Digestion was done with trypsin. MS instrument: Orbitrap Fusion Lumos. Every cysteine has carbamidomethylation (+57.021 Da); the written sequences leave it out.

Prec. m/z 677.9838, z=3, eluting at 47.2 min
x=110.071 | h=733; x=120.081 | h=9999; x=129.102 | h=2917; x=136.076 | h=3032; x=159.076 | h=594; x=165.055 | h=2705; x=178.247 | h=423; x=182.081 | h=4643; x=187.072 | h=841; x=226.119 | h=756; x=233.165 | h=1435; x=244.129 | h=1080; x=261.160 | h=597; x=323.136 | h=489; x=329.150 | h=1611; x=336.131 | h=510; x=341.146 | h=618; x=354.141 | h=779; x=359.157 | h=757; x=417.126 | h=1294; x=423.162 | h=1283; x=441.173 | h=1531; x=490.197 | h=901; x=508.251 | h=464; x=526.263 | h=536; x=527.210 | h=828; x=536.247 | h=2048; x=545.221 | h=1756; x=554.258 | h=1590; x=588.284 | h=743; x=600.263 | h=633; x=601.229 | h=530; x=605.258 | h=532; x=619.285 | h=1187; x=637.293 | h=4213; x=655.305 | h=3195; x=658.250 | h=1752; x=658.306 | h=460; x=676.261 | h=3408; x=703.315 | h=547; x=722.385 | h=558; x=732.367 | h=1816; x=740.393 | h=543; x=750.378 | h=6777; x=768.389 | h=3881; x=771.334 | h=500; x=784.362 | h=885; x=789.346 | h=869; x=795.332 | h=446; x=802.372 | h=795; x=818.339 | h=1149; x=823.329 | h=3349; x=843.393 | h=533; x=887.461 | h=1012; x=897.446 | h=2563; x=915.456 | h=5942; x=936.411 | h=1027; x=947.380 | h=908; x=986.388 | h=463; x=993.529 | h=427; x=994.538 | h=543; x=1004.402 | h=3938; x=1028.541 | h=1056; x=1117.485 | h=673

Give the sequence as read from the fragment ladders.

The neutral mass is 2030.930 Da for the 3+ precursor at m/z 677.9838.

In the y series, reading runs from the C-terminus and begins at water plus a proton (19.018):
y1 182.081: +163.063 = Y
y2 329.150: +147.069 = F
y4 588.284: +259.134 = a gap that may be K + M (this step gives no order)
y5 703.315: +115.031 = D
y6 818.339: +115.024 = D
y7 947.380: +129.041 = E
y8 1004.402: +57.022 = G
y9 1117.485: +113.083 = L/I
What remains between the final y ion and the whole peptide (MH+)? 914.45 = a gap of unknown composition

From the N-terminus, the b series, with one proton (1.007) as its origin:
b? 354.141: +353.134 = a gap of unknown composition
b? 441.173: +87.032 = S
b? 554.258: +113.085 = L/I
b? 655.305: +101.047 = T
b? 768.389: +113.084 = L/I
b? 915.456: +147.067 = F
b? 1028.541: +113.085 = L/I

These steps get as far as {353.134}SLTLFLGEDD{259.134}FY, leaving the gaps open. Mass does not tell L from I, so L stands for either.

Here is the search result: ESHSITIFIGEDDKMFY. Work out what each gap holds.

- ESH: calculated 353.134, observed 353.134
- KM: calculated 259.135, observed 259.134
Calculated mass 2030.930 Da; observed 2030.930 Da.

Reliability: high, 99%
Marked peaks:
mz,ion
110.071,H immonium
120.081,F immonium
136.076,Y immonium
159.076,int. GE-CO
182.081,y1+
187.072,int. GE
233.165,int. IF-CO
244.129,int. DK
261.160,int. IF
329.150,y2+
336.131,b3-H2O+
354.141,b3+
359.157,int. DDK
417.126,int. GEDD
423.162,b4-H2O+
441.173,b4+
490.197,int. DDKM
526.263,a5+
536.247,b5-H2O+
554.258,b5+
588.284,y4+
637.293,b6-H2O+
655.305,b6+
703.315,y5+
740.393,a7+
750.378,b7-H2O+
768.389,b7+
818.339,y6+
843.393,b15-H2O++
887.461,a8+
897.446,b8-H2O+
915.456,b8+
947.380,y7+
986.388,y8-H2O+
1004.402,y8+
1028.541,b9+
1117.485,y9+